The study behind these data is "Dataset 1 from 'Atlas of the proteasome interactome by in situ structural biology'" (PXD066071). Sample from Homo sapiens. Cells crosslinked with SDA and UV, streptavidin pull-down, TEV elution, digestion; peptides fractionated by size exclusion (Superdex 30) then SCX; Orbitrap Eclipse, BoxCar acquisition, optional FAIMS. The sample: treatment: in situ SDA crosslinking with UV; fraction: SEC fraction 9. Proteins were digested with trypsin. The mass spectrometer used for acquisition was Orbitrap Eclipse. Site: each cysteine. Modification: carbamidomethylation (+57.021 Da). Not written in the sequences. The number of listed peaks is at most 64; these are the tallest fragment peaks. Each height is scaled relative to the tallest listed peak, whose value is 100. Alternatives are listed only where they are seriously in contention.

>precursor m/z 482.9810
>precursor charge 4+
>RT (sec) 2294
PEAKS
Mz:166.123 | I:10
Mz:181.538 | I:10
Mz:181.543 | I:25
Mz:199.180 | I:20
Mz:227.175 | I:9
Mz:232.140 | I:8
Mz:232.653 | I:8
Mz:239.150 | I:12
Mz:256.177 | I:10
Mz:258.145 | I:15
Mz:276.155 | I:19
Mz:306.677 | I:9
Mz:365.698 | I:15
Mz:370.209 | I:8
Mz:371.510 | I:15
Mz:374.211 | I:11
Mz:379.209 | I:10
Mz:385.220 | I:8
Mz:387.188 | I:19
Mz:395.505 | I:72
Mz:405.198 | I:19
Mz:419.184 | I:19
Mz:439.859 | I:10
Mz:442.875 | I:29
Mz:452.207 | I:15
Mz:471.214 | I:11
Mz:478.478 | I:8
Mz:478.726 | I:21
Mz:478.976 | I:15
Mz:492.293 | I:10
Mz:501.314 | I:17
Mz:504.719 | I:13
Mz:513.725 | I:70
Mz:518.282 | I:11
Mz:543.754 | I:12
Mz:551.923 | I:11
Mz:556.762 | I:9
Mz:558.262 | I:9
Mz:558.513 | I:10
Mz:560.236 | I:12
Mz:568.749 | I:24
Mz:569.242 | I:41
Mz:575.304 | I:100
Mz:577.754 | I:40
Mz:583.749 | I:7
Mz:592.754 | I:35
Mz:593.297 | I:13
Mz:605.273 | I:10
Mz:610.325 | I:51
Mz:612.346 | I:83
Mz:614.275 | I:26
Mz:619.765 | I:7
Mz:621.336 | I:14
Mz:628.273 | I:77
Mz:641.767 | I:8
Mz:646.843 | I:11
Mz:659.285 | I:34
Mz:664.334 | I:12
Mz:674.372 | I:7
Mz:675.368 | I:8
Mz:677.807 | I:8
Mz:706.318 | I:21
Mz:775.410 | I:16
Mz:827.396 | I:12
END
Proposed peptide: VRIDQYQGADAVGLEEK with a calcium ion in place of two protons (+37.947 Da) (unlocalised)
Chance of being right: 0.90
Protein: Thioredoxin-like protein 1 (TXNL1, O43396)
Annotation: 239.15 b2-NH3; 256.18 b2; 258.15 y2-H2O; 276.16 y2; 306.68 b5++; 385.22 int(RID); 387.19 y3-H2O; 405.20 y3; 478.48 parent-H2O++++; 478.73 parent-NH3++++; 478.98 parent-NH3++++ isotope; 504.72 y10-H2O++; 513.73 y10++; 518.28 y4; 568.75 y11-H2O++; 569.24 y11-NH3++; 575.30 y5; 577.75 y11++; 583.75 b10-H2O++; 592.75 b10++; 612.35 b5; 619.77 b11-NH3++; 628.27 b11++; 659.29 y12++; 674.37 y6; 677.81 b12++; 706.32 b13++; 775.41 b6